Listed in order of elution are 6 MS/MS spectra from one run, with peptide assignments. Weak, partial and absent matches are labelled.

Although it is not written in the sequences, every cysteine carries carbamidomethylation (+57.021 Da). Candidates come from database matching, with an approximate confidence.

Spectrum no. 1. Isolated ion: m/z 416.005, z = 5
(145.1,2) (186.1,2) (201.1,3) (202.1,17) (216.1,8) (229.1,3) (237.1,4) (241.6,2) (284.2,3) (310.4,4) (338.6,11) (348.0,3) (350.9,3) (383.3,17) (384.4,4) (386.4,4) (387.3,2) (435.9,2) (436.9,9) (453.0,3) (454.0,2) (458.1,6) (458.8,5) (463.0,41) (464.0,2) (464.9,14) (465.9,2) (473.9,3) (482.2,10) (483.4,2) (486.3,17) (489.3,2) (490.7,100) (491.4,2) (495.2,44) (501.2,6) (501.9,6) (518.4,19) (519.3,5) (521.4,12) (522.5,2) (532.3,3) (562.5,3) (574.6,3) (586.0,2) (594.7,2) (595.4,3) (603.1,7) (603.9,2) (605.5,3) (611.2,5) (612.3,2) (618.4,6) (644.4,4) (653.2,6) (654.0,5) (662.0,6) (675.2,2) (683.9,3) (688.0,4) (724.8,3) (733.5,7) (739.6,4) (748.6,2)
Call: VEYERHNLYTCEVVHK
P(correct): 0.99
Protein: Ig kappa chain C region, A allele (P01836)
Order not shown by the fragments: V1-E2, Y3-N7, T10-E12, H15-K16
Ions assigned: {"y2": 284.2, "y3": 383.3, "y4": 482.2, "y7^2+": 436.9, "y8^2+": 518.4, "b2": 229.1, "b7^2+": 464.9, "a2": 201.1, "b8^2+ or b4": 521.4, "y3 isotope": 384.4, "y4 isotope": 483.4}

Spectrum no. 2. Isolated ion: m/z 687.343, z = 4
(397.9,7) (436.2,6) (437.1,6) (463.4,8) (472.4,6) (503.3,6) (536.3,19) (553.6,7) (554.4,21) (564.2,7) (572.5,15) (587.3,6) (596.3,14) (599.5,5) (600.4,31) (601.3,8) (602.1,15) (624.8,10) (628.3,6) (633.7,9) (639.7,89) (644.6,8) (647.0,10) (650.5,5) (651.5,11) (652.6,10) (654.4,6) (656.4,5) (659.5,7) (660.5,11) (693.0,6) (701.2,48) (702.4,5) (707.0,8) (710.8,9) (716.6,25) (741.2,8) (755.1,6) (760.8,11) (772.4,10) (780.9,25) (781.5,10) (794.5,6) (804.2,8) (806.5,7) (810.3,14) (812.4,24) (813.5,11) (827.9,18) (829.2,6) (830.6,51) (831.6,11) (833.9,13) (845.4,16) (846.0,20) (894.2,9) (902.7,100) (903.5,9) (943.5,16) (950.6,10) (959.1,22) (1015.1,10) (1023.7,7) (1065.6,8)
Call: GNFRPNGEAKSELCENLETPALATK
P(correct): 0.99
Protein: Metabotropic glutamate receptor 4 (Grm4, P31423)
Order not shown by the fragments: G1-P5, N6-K10, S11-E12, L13-C14, N16-L17, A21-K25
Ions assigned: {"y5": 503.3, "y6": 600.4, "y8": 830.6, "b5": 572.5, "b10^2+": 536.3, "b12^2+": 644.6, "b14^2+": 780.9, "b15^2+": 845.4, "b17^2+": 959.1, "b17^3+": 639.7, "b18^2+": 1023.7, "b19^3+": 716.6, "y8-H2O": 812.4, "b5-H2O": 554.4, "y16^3+ or b16^3+": 602.1, "b13^2+ or y7": 701.2, "y22^3+ or b22^3+": 810.3, "y16^2+ or b16^2+": 902.7, "y9 or b9": 943.5, "y6 isotope": 601.3, "y8-H2O isotope": 813.5, "y8 isotope": 831.6}

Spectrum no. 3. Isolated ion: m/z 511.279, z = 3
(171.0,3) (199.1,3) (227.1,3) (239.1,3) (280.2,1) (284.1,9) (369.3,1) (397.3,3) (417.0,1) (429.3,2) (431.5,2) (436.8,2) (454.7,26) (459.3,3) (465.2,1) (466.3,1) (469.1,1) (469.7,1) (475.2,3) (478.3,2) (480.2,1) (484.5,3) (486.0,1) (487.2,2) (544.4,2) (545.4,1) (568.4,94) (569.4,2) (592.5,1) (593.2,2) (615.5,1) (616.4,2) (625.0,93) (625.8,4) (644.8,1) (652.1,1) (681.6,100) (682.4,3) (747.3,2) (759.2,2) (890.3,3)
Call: GIIIFANEDDIRR
P(correct): 0.99
Order not shown by the fragments: G1-I2, N7-D9, D10-R13
Ions assigned: {"y7^2+": 459.3, "y9^2+": 568.4, "y10^2+": 625.0, "y11^2+": 681.6, "y11^3+": 454.7, "b2": 171.0, "b3": 284.1, "b4": 397.3, "b5": 544.4, "b9^2+": 487.2, "b9-H2O^2+": 478.3, "b5 isotope": 545.4}

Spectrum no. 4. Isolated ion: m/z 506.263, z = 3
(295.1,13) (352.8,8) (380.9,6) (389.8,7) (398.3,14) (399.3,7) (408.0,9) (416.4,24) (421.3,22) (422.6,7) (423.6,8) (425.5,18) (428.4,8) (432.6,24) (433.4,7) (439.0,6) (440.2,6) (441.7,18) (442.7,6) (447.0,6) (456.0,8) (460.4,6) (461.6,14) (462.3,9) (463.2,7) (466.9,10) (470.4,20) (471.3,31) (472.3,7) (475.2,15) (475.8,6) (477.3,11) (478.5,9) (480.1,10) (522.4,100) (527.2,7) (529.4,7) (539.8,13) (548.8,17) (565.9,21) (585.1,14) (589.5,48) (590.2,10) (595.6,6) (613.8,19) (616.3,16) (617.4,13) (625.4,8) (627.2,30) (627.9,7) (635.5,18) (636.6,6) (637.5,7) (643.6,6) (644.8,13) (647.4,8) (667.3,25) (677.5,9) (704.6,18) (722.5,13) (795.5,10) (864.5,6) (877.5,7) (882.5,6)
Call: DTHALEQSLTFVR
P(correct): 0.99
Protein: Metabotropic glutamate receptor 4b (Grm4, Q62916)
Order not shown by the fragments: D1-E6, F11-R13
Ions assigned: {"y3": 421.3, "y4": 522.4, "y5": 635.5, "y6": 722.5, "b6": 667.3, "b7": 795.5, "b7^2+": 398.3, "b8": 882.5, "b8^2+": 441.7, "b10^2+": 548.8, "b8-H2O": 864.5, "y5 isotope": 636.6}

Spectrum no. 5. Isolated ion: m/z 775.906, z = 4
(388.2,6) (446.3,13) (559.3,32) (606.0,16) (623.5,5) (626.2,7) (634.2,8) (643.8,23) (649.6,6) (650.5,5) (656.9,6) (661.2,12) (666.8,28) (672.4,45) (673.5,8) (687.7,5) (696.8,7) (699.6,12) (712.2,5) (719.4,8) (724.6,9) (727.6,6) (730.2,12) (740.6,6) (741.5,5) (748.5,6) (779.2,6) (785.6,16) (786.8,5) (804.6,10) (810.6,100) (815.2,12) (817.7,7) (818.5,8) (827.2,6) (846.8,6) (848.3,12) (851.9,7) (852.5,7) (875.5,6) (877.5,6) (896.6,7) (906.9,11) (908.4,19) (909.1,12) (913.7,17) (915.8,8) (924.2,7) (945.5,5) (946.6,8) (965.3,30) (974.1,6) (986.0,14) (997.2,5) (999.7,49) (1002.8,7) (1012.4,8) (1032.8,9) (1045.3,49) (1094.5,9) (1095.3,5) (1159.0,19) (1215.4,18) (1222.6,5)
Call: VPGLYYFVHHTSQTANLCVQLLLNNAK
P(correct): 0.90
Protein: Complement C1q subcomponent subunit C (C1qc, P31722)
Order not shown by the fragments: V1-N16, N24-K27
Ions assigned: {"y4": 446.3, "y5": 559.3, "y6": 672.4, "y7": 785.6, "y8": 913.7, "b16^2+": 908.4, "b16^3+": 606.0, "b17^2+": 965.3, "b18^2+": 1045.3, "b19^2+": 1094.5, "b19^3+": 730.2, "b20^2+": 1159.0, "b21^2+": 1215.4, "b21^3+": 810.6, "b22^3+": 848.3, "y8-NH3": 896.6, "b17^3+ or y11^2+": 643.8, "y6 isotope": 673.5}

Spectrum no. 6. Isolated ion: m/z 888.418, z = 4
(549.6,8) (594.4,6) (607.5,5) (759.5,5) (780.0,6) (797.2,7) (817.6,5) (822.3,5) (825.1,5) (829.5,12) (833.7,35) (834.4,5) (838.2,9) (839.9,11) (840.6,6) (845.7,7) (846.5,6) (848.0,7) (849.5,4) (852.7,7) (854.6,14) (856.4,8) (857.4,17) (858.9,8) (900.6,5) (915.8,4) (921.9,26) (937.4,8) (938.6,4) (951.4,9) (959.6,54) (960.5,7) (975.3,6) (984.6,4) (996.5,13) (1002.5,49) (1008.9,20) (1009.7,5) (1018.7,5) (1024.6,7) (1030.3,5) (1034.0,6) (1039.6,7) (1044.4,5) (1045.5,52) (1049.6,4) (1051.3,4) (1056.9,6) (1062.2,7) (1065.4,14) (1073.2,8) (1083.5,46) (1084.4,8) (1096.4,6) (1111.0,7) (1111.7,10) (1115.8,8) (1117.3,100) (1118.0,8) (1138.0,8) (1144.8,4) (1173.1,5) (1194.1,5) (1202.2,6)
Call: TTTNEELEDM(ox)LESGKLAIFTDDIKMDSQMTK
P(correct): 0.70
Other contenders: TTTNEELEDMLESGKLAIFTDDIKM(ox)DSQMTK - 0.15; TTTNEELEDMLESGKLAIFTDDIKMDSQM(ox)TK - 0.05
Ions assigned (first sequence): {"y5": 594.4, "y19^2+": 1065.4, "y24^3+": 921.9, "y25^3+": 959.6, "y26^3+": 1002.5, "y27^3+": 1045.5, "y28^3+": 1083.5, "y29^3+": 1117.3, "b18^2+": 996.5, "y8-NH3": 951.4, "b20-H2O^2+": 1111.7}

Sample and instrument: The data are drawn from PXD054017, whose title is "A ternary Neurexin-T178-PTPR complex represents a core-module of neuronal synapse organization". The study's record names Mus musculus and Rattus norvegicus. Recorded for this sample: material: brain membrane fraction; treatment: affinity purification with anti-GRM4; method: Orbitrap Elite, CID top10. The proteins were cleaved with trypsin. Fragmentation was done with CID. MS2 resolution: low (0.5 m/z tolerance).